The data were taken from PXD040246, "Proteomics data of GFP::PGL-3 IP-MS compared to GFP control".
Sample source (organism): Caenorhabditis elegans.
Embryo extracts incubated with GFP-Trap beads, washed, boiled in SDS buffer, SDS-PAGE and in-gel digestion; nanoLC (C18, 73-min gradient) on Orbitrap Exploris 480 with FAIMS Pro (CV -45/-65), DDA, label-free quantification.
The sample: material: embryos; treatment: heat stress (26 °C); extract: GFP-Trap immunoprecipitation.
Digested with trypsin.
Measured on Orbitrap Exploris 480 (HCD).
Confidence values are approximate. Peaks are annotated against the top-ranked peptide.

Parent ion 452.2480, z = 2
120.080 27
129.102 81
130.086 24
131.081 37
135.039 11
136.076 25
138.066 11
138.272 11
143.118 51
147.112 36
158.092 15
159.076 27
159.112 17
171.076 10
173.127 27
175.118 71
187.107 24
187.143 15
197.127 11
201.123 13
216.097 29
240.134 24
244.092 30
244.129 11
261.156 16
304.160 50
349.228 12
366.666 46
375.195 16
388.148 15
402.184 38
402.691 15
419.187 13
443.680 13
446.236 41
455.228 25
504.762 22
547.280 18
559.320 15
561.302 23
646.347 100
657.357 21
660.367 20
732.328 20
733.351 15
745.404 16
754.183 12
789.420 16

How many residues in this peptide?
The peptide is 9 residues long.

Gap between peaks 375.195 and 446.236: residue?
The gap is 71.041, which matches alanine (A), residue mass 71.037.

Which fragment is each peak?
y1-H2O at 129.102 | y1-NH3 at 130.086 | a2 at 131.081 | y1 at 147.112 | b2 at 159.076 | b3-H2O at 240.134 | y2-NH3 at 244.129 | y2 at 261.156 | y3 at 375.195 | y4 at 446.236 | y5 at 559.320 | y6 at 646.347

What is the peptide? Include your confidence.
GTVSIANNK
Probability: 99%
Not ruled out: nothing close

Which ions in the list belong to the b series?
b2.

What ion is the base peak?
m/z 646.347 is due to y6, that is, the last 6 residues (SIANNK), charge 1+.